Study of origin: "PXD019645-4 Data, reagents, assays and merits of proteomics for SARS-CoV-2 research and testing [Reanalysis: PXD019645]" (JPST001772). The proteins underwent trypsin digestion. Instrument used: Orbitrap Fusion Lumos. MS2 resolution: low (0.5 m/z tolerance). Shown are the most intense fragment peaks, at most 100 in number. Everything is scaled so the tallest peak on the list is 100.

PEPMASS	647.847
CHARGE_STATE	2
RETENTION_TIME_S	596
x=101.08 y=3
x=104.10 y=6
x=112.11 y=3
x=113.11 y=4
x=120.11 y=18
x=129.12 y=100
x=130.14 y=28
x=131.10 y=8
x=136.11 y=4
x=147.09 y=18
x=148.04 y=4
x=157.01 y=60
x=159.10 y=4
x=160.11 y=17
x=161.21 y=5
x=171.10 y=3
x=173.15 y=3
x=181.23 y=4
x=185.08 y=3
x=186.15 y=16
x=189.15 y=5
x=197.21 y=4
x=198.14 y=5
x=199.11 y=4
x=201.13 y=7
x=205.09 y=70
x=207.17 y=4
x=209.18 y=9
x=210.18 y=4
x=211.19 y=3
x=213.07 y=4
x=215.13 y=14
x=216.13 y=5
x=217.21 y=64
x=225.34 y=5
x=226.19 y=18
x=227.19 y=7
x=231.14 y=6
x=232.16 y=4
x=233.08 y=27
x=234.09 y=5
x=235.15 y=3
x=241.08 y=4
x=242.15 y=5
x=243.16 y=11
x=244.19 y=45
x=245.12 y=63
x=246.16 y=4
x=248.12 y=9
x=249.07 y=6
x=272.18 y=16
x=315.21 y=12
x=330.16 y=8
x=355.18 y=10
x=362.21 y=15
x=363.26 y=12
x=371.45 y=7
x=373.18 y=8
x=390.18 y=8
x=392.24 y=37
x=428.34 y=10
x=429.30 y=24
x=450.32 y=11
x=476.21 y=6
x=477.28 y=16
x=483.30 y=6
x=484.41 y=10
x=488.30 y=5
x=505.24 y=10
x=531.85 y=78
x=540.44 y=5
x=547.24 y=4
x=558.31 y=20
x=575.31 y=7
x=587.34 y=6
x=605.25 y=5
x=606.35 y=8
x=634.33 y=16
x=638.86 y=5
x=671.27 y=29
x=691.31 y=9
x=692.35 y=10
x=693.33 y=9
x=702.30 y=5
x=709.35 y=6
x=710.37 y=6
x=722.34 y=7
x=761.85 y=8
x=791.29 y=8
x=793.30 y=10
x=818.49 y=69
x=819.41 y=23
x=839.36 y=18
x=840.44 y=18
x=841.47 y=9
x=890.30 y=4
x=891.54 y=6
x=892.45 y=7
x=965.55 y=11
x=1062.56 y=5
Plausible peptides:
* TMPFFLEGKPK (99%)
Modified residues: none | Formula: C62H95N13O15S | Theoretical neutral mass: 1293.6791 Da | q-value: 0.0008 | Order not fixed by the main ion series: T1-M2, G8-K9
Fragment matches:
104.10,immonium M
120.11,immonium F
129.12,y1-H2O
147.09,y1
205.09,a2
215.13,b2-H2O
226.19,y2-H2O
233.08,b2
244.19,y2
330.16,b3
355.18,y3-NH3
429.30,y4
477.28,b4
483.30,y8^2
531.85,y9^2
558.31,y5
606.35,b5-H2O
638.86,precursor-H2O^2
671.27,y6
709.35,a6
818.49,y7
819.41,y7 13C
965.55,y8
1062.56,y9